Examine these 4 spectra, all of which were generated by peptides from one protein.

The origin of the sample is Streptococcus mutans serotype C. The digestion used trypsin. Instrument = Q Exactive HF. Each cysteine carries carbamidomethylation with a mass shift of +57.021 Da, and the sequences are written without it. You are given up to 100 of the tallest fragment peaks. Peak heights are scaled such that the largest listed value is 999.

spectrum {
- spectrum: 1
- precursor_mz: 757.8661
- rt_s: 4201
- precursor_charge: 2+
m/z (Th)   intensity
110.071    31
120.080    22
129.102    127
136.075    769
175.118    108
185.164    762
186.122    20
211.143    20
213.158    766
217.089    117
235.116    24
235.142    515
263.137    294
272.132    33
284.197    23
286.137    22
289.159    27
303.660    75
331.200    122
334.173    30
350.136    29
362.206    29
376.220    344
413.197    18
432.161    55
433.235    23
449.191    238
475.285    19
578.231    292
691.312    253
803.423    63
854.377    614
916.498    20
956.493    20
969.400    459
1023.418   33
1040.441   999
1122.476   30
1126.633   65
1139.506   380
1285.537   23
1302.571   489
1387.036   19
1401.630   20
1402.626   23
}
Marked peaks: y8 at 1040.441; Imm-Y at 136.075; b2 at 213.158; a2 at 185.164; y6 at 854.377; VY-CO internal at 235.142; y10 at 1302.571; y7 at 969.400; y9 at 1139.506; b3 at 376.220; VY internal at 263.137; y4 at 578.231; y5 at 691.312; y3 at 449.191; y1 at 175.118; y3-NH3 at 432.161; y2-NH3 at 272.132; y8-NH3 at 1023.418; YVA internal at 334.173; y9-NH3 at 1122.476; VYV internal at 362.206; y2 at 289.159; y10-NH3 at 1285.537; y11 13C at 1402.626; VAD internal at 286.137; y11 at 1401.630; b4 at 475.285
ID: IVYVADYIECNR
Match confidence: 99%

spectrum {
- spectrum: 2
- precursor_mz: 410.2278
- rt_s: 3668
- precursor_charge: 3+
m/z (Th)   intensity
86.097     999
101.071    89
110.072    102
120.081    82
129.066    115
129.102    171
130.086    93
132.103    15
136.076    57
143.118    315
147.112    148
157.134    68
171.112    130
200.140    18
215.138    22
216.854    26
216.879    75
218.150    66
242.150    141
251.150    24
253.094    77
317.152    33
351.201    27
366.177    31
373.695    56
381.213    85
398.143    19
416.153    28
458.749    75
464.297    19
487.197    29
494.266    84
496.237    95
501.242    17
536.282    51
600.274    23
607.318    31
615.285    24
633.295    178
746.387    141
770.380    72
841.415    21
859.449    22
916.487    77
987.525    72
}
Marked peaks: Imm-L/I at 86.097; GL-CO internal at 143.118; y5 at 633.295; y1-H2O at 129.102; y1 at 147.112; b3 at 242.150; y6 at 746.387; GL internal at 171.112; b2 at 129.066; Imm-H at 110.072; y4 at 496.237; y1-NH3 at 130.086; a2 at 101.071; y3 at 381.213; y9++ at 494.266; y8 at 916.487; HD internal at 253.094; y8++ at 458.749; y9 at 987.525; y2 at 218.150; Imm-Y at 136.076; y6++ at 373.695; y5++ at 317.152; LHD internal at 366.177; HDY internal at 416.153; LH internal at 251.150; y5-H2O at 615.285; y2-H2O at 200.140
ID: AGLAGLLHDYAK
Match confidence: 99%

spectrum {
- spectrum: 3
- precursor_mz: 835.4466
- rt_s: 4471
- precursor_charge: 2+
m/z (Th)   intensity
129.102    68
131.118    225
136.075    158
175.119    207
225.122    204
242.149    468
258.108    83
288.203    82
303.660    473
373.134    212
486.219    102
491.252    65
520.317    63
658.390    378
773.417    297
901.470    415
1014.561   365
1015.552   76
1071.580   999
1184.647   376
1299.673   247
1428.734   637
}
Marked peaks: y9 at 1071.580; y12 at 1428.734; b2 at 242.149; y7 at 901.470; y5 at 658.390; y8 at 1014.561; y6 at 773.417; QED internal at 373.134; y1 at 175.119; b2-NH3 at 225.122; b4 at 486.219; QE internal at 258.108; y2 at 288.203
ID: IQEDLGLQDQEILR
Match confidence: 90%

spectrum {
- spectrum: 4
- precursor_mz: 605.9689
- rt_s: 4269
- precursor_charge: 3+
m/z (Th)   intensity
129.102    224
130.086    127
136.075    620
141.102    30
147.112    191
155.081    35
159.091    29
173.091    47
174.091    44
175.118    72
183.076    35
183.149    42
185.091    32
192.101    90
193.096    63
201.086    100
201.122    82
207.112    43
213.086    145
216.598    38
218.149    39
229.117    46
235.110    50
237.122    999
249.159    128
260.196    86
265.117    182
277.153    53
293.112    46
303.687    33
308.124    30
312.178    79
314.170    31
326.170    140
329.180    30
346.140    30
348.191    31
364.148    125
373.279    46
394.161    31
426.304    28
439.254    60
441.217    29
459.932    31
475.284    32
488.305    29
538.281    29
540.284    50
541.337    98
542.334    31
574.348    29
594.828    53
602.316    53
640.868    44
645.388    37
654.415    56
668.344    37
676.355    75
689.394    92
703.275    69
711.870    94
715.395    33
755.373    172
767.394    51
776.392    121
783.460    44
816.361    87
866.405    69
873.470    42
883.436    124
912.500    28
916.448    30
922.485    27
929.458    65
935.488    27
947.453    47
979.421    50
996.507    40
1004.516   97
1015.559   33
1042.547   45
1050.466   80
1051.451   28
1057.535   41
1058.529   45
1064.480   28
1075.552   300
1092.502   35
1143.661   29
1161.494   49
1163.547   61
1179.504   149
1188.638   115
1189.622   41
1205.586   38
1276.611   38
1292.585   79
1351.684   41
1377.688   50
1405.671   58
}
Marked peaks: a2 at 237.122; Imm-Y at 136.075; y9 at 1075.552; y1-H2O at 129.102; y1 at 147.112; b2 at 265.117; YI-CO internal at 249.159; y1-NH3 at 130.086; YEA internal at 364.148; y13++ at 776.392; y10 at 1188.638; EA internal at 201.086; y8 at 1004.516; y12++ at 711.870; y2 at 260.196; DL-CO internal at 201.122; y11++ at 676.355; YI internal at 277.153; y13-H2O++ at 767.394; EA-CO internal at 173.091; YE internal at 293.112; y3 at 373.279; DL internal at 229.117; y9-NH3 at 1058.529; y7 at 873.470; y9-H2O at 1057.535; EA-H2O internal at 183.076; AYI internal at 348.191; b3 at 394.161; YEA-H2O internal at 346.140; y9++ at 538.281; y4 at 488.305
ID: TYEAYIAMNRDDLLK
Match confidence: 99%

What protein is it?
bis(5'-nucleosyl)-tetraphosphatase (symmetrical) (yqeK, A0AAX1K272).

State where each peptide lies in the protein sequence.
TYEAYIAMNRDDLLK (2-16), AGLAGLLHDYAK (51-62), IQEDLGLQDQEILR (99-112), IVYVADYIECNR (130-141).

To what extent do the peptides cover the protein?
53 out of 197 residues (27%).